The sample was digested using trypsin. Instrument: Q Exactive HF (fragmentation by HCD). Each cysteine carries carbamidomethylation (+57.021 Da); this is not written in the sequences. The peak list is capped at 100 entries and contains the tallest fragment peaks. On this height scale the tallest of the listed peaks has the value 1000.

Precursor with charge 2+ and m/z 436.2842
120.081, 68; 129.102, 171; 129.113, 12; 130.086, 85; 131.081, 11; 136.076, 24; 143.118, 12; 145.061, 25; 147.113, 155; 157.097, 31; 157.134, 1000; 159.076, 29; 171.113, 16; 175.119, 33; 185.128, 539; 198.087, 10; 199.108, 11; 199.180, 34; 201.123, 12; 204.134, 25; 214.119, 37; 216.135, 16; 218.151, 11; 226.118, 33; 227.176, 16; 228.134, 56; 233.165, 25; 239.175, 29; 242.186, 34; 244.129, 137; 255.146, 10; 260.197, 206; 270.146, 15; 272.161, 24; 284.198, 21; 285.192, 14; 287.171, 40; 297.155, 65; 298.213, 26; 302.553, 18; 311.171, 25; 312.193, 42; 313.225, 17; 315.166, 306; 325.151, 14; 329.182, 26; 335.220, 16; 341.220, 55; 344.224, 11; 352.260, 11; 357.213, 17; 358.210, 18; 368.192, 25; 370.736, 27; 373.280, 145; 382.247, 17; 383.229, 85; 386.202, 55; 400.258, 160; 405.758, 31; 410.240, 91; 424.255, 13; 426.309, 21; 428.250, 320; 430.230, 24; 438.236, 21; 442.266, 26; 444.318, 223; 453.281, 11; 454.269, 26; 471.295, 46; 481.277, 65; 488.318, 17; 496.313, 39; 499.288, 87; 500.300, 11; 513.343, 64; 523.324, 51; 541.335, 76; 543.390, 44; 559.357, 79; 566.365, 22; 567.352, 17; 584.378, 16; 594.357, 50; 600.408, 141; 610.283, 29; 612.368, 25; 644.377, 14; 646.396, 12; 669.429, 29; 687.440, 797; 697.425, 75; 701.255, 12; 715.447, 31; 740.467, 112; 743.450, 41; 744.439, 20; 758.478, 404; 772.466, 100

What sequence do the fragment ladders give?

With a charge of 2+, the precursor at m/z 436.2842 amounts to 870.554 Da as a neutral molecule.

The y series is read from the C-terminus and starts from water plus a proton (19.018):
y1 147.113: +128.095 = K
y2 260.197: +113.084 = L/I
y3 373.280: +113.083 = L/I
y4 444.318: +71.038 = A
y5 543.390: +99.072 = V
y6 600.408: +57.018 = G
y7 687.440: +87.032 = S
y8 758.478: +71.038 = A
The gap from the last y ion to the whole peptide (MH+) is 113.08, which corresponds to L/I

b ions: N-terminus first, starting mass one proton (1.007):
b2 185.128: +184.121 = a gap, perhaps A + L/I
b3 272.161: +87.033 = S
b4 329.182: +57.021 = G
b5 428.250: +99.068 = V
b6 499.288: +71.038 = A
b7 612.368: +113.080 = L/I
Delta (MH+ - H2O - last b): 241.18 = a gap, perhaps K + L/I

The peptide LASGVALLK is the match, with a theoretical mass of 870.554 Da. These steps cannot tell L from I.

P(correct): 0.99
Interpreted peaks:
y1-H2O: 129.10
y1-NH3: 130.09
AS-CO internal: 131.08
VA-CO internal: 143.12
SG internal: 145.06
y1: 147.11
GV internal: 157.10
a2: 157.13
AS internal: 159.08
VA internal: 171.11
b2: 185.13
LL-CO internal: 199.18
SGV-H2O internal: 226.12
LL internal: 227.18
GVA internal: 228.13
y2-H2O: 242.19
SGV internal: 244.13
y2: 260.20
b3: 272.16
VAL internal: 284.20
ALL internal: 298.21
b4-H2O: 311.17
ASGV internal: 315.17
b4: 329.18
y7-H2O(2+): 335.22
GVAL internal: 341.22
y7(2+): 344.22
y8-H2O(2+): 370.74
y3: 373.28
a5: 400.26
b5-H2O: 410.24
y4-H2O: 426.31
b5: 428.25
y4: 444.32
a6: 471.30
b6-H2O: 481.28
b6: 499.29
y5: 543.39
a7: 584.38
b7-H2O: 594.36
y6: 600.41
b7: 612.37
y7-H2O: 669.43
y7: 687.44
y8-H2O: 740.47
y8: 758.48